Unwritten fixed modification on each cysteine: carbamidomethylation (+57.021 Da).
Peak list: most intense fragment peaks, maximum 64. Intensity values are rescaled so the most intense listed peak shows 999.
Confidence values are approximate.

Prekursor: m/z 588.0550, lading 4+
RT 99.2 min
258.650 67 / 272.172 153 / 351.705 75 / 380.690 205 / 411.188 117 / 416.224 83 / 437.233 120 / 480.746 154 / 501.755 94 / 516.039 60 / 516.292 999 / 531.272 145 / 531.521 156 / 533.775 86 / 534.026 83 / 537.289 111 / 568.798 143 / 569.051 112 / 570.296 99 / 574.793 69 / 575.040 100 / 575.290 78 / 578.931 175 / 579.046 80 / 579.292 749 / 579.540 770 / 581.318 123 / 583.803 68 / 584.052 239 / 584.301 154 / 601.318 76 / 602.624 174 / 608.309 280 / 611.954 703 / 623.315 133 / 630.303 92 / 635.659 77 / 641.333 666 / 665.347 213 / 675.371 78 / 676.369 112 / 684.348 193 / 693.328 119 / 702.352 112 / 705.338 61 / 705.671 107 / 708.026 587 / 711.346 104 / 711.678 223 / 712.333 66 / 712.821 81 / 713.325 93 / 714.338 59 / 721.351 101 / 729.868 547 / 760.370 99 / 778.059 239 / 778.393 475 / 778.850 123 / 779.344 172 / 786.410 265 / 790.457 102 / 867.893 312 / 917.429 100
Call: QVAEVNHLEQQLEEANSVRR (prob. 0.99)
PTMs: none
Mass error: +3.2 ppm
Bonds covered: 12 of 19
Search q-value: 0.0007
Protein match: Serine/threonine-protein kinase MRCK alpha (Cdc42bpa, Q3UU96)
Location: 502-521
Neutral mass: 2348.191 Da
Stretches of unproven order: Q1-V2, E4-V5, A15-R20
Fragment matches:
mz,ion
351.705,y6²⁺
380.690,b7-H2O²⁺
411.188,b4-NH3
416.224,y7²⁺
437.233,b8-H2O²⁺
480.746,y8²⁺
501.755,b9-H2O²⁺
531.272,y18⁴⁺
531.521,y18⁴⁺ isotope
537.289,y9²⁺
570.296,y14³⁺
574.793,b10²⁺
575.290,b10²⁺ isotope
583.803,prec-NH3⁴⁺
601.318,y10²⁺
608.309,y15³⁺
623.315,b6-H2O
630.303,b11-NH3²⁺
665.347,y11²⁺
684.348,y17³⁺
708.026,y18³⁺
721.351,y12-NH3²⁺
729.868,y12²⁺
760.370,b7-H2O
786.410,y13²⁺

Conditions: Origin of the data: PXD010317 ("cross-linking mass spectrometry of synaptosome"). Material from Mus musculus was analysed. Sample details: run type: fraction series; strain: C57BL/6; material: hippocampus; extract: synaptosome fraction; treatment: DSSO cross-linking; fraction: SCX fraction 18. The peptides come from proteins digested with trypsin. Acquired on LTQ Orbitrap Elite with CID.